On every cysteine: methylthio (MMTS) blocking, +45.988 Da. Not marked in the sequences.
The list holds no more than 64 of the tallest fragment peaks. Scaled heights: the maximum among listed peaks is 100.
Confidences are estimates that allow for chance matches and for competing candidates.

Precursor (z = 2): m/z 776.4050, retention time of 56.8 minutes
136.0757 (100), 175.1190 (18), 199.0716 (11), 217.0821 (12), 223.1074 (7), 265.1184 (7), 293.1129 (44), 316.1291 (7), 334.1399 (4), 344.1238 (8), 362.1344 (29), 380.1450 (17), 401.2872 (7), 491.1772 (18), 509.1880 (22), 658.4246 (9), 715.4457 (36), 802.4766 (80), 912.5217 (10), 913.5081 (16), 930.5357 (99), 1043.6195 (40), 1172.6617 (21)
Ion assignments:
m/z 175.12: y1
m/z 401.29: y3
m/z 658.42: y6
m/z 715.45: y7
m/z 802.48: y8
m/z 930.54: y9
m/z 1043.62: y10
m/z 1172.66: y11
m/z 217.08: b2
m/z 380.15: b3
m/z 509.19: b4
m/z 912.52: y9-H2O
m/z 913.51: y9-NH3
m/z 199.07: b2-H2O
m/z 362.13: b3-H2O
m/z 491.18: b4-H2O
m/z 265.12: int(YE-CO)
m/z 293.11: int(YE)
m/z 136.08: immonium Y
Candidates: {"ESYEIQSGGSLLIR": "99%"}
Mods: none
Formula: C67H110N18O24
Calculated monoisotopic mass: 1550.7940 Da
Precursor mass error: +0.9 ppm
Intensity explained: 96%
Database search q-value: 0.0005
Protein match: Immunoglobulin domain and leucine-rich repeat-containing protein 2 (iglr-2, P34595)
Position in protein: 438-451
Organism: Caenorhabditis elegans
Precursor neutral mass: 1550.795 Da

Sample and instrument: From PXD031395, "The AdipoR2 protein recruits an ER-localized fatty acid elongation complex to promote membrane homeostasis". The study covers Caenorhabditis elegans and Homo sapiens. Sample conditions: material: whole worms; genotype: HA::PAQR-2 (endogenous tag); extract: anti-HA immunoprecipitate; method: Q Exactive HF, HCD. Protein cleavage by trypsin. The peptide ions were fragmented by HCD.